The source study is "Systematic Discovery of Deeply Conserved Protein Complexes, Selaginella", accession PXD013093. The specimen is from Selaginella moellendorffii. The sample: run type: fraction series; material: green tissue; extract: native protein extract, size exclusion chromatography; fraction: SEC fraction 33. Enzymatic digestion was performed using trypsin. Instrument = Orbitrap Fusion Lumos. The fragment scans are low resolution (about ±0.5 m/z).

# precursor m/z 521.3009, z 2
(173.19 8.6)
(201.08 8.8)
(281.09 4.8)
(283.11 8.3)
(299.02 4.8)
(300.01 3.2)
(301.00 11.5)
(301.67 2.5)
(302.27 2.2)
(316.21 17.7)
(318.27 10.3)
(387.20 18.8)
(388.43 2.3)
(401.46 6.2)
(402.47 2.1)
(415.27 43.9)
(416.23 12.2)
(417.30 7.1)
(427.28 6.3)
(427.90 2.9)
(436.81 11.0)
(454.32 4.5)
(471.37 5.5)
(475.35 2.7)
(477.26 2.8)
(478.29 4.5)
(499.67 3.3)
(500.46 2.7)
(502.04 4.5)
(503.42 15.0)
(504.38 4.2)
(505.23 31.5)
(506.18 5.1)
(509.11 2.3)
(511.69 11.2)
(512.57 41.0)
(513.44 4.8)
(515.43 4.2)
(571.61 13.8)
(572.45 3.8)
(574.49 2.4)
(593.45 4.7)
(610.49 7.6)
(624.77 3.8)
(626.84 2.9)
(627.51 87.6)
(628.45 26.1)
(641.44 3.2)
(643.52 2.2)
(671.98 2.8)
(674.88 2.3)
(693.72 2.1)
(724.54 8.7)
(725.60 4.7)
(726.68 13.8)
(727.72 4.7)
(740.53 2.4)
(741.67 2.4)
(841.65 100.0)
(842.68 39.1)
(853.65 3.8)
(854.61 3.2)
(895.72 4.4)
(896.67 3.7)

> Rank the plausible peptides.
SLDVPLVGNK
Certainty: firm

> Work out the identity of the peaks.
173.19 (a2), 201.08 (b2), 316.21 (b3), 318.27 (y3), 415.27 (b4), 416.23 (b4 M+1), 417.30 (y4), 512.57 (precursor-H2O²⁺), 610.49 (y6-NH3), 627.51 (y6), 628.45 (y6 M+1), 724.54 (b7), 725.60 (b7 M+1), 726.68 (y7), 727.72 (y7 M+1), 841.65 (y8), 842.68 (y8 M+1), 895.72 (b9)